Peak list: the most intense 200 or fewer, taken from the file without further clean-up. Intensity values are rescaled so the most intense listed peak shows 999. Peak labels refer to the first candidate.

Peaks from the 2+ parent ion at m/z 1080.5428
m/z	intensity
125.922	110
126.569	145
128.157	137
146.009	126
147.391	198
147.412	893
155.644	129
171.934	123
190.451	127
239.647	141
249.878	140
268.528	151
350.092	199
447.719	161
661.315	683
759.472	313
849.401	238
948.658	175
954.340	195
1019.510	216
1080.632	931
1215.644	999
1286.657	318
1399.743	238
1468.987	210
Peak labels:
m/z 1215.644: y13
m/z 661.315: y7
m/z 1286.657: y14
m/z 849.401: y9
m/z 1399.743: y15
m/z 1019.510: y11
Call: TSSGASGAAALAPVAVSTPDSGSAK
Assignment confidence: 90%
Error: +0.2 ppm
Matched intensity: 37%
Backbone bonds with an ion: 6 of 24
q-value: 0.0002
Source protein: Rho guanine nucleotide exchange factor 10 (LOC113498649, A0A7E5W1P5)
Organism: Trichoplusia ni
Observed mass: 2159.071 Da
Stretches of unproven order: T1-A10, P13-V14, A15-V16, S17-T18, P19-K25

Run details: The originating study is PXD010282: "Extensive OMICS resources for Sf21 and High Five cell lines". The study's record names Spodoptera frugiperda and Trichoplusia ni. Experimental condition: strain: High Five; material: cells; extract: tryptic peptides, high pH reversed-phase prefractionated; method: MaxQuant Andromeda peak list, HCD FTMS. The protease used was trypsin. Fragment peaks have been charge-reduced to 1+ wherever their charge could be determined.